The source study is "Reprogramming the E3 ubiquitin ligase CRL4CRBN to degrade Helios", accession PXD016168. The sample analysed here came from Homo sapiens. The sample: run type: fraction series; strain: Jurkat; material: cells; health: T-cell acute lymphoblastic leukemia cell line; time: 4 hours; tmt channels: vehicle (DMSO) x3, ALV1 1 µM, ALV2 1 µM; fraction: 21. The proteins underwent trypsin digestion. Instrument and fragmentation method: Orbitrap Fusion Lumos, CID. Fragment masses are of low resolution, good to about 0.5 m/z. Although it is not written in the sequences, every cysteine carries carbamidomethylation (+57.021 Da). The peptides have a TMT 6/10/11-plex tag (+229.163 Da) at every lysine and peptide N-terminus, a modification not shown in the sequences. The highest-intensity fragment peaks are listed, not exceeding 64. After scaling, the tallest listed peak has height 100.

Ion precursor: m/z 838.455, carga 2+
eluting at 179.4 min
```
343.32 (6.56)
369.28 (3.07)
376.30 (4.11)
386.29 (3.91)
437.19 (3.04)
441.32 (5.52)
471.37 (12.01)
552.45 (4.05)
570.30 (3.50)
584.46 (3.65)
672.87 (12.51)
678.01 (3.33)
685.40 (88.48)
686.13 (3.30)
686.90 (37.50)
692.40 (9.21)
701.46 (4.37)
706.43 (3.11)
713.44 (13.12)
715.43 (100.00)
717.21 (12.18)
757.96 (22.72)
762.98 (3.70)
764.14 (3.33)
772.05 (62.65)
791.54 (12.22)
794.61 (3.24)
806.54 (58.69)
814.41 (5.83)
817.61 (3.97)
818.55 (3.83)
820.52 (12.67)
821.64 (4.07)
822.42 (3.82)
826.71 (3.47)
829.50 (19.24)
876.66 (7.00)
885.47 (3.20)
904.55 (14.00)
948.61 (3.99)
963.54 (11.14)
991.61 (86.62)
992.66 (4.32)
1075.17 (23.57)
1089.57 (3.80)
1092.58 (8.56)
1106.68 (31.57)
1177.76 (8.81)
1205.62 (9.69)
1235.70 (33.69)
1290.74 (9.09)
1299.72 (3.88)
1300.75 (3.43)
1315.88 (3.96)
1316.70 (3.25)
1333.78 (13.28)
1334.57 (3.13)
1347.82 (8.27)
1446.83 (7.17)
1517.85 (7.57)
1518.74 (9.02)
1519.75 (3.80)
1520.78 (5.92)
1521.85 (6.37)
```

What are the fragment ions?
386.29 is y4, 685.40 is y6 +WL, 963.54 is y8 +YD, 1092.58 is y9 +E, 1205.62 is y10 +L, 1333.78 is y11 +Q, 343.32 is b1 +L, 471.37 is b2 +Q, 584.46 is b3 +L, 713.44 is b4 +E, 876.66 is b5 +Y, 991.61 is b6 +D, 1177.76 is b7 +W, 1290.74 is b8 +L, 1347.82 is b9 +G, 369.28 is y4-NH3, 829.50 is prec-H2O++, 992.66 is b6 13C

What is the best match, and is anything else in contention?
LQLEYDWLGPGR (0.99)

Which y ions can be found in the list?
y4, y6, y8, y9, y10 and y11.